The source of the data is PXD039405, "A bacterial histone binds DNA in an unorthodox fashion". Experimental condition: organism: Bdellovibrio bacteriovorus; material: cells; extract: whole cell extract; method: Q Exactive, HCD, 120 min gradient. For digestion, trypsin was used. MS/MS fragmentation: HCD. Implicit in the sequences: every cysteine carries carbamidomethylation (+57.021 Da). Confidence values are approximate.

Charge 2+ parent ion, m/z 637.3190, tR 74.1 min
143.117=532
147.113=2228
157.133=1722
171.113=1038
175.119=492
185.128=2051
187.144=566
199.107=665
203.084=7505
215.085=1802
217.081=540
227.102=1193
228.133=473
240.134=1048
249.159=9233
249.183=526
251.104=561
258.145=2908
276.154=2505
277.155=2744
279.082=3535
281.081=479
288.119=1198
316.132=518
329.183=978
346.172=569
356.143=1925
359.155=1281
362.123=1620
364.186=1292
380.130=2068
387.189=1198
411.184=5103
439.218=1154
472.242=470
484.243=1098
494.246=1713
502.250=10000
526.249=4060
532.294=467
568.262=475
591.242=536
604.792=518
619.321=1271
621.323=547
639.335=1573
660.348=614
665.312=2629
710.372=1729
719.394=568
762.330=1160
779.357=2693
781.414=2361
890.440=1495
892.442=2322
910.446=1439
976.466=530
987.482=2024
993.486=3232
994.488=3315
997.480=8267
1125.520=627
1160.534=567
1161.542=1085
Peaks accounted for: y1 at 147.113 | a2 at 249.159 | y2-H2O at 258.145 | y2 at 276.154 | b2 at 277.155 | int(SEA) at 288.119 | b3-H2O at 346.172 | int(SEAA) at 359.155 | b3 at 364.186 | y3 at 439.218 | y4 at 526.249 | y5-H2O at 621.323 | y5 at 639.335 | y6 at 710.372 | y7 at 781.414 | y8-H2O at 892.442 | y8 at 910.446 | y9 at 997.480 | y10 at 1160.534
Top hit: LYSEAAISYEK (very high, 99%)
Modified residues: none
Calculated monoisotopic mass: 1272.6238 Da
Precursor mass error: -0.3 ppm
Intensity explained: 39%
Measured neutral mass: 1272.623 Da
Order taken from the database: none